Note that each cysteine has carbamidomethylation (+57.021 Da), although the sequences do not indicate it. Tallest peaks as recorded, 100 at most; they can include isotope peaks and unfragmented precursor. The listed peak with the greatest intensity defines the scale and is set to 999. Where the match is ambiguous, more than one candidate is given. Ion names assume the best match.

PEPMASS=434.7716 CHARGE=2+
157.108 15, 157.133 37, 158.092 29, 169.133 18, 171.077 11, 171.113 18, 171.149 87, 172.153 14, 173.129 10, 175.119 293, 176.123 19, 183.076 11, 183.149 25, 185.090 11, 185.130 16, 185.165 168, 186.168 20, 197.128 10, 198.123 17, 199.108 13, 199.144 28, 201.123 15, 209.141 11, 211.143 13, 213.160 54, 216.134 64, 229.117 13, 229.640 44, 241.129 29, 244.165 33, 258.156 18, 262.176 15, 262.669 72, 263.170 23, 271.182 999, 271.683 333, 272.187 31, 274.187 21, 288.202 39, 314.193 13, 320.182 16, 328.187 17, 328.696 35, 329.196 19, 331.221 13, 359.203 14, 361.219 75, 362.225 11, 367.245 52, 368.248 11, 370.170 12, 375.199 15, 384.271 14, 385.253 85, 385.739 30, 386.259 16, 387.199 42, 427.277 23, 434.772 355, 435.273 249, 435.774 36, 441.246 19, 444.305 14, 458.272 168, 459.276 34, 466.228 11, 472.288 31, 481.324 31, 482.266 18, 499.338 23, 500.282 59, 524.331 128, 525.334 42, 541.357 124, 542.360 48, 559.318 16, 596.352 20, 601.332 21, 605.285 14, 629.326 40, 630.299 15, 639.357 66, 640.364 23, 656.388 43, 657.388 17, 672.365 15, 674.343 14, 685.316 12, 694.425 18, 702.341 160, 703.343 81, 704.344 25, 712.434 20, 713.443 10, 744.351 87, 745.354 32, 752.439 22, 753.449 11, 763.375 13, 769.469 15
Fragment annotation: y1 at 175.119, y2 at 331.221, y3 at 444.305, y4 at 541.357, y4^2+ at 271.182, y5 at 656.388, y5^2+ at 328.696, y6 at 769.469, b2 at 213.160, b3 at 328.187, b6 at 694.425, y1-H2O at 157.108, y1-NH3 at 158.092, y2-NH3 at 314.193, y3-NH3 at 427.277, y4-NH3 at 524.331, y4-NH3^2+ at 262.669, y5-NH3 at 639.357, y5-NH3^2+ at 320.182, y6-NH3 at 752.439, a2 at 185.165, precursor^2+ at 434.772, int PI-CO at 183.149, int LD-CO at 201.123, int PI at 211.143, int LD at 229.117, int PIR at 367.245, y1 13C at 176.123, a2 13C at 186.168, y4-NH3^2+ 13C at 263.170, y4^2+ 13C at 271.683, y4^2+ 13C2 at 272.187, y5^2+ 13C at 329.196, int PIR 13C at 368.248, precursor^2+ 13C at 435.273, precursor^2+ 13C2 at 435.774, y4-NH3 13C at 525.334, y4 13C at 542.360, y5-NH3 13C at 640.364, y5 13C at 657.388, y6-NH3 13C at 753.449
Ranked matches: {"VLDPIRR": "99%"}
Chemical formula: C38H69N13O10
Precursor mass error: -0.4 ppm
Intensity explained: 65%
Organism: Ruegeria pomeroyi
Observed mass: 867.529 Da
Likely also present: TRELEDTPSVR/3 at m/z 434.89, with b2 at 258.156, y2 at 274.187, y3 at 361.219, b3 at 387.199, y4 at 458.272, b4 at 500.282, y5 at 559.318, b5 at 629.326, y6 at 674.343, b6 at 744.351

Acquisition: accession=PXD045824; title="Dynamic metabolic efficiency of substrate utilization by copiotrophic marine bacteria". Organisms in this study: Alteromonas macleodii and Ruegeria pomeroyi DSS-3. Conditions of this sample: strain: DSS-3; material: cells; medium: glucose + acetate. The peptides come from proteins digested with trypsin. Acquisition instrument: Orbitrap Fusion.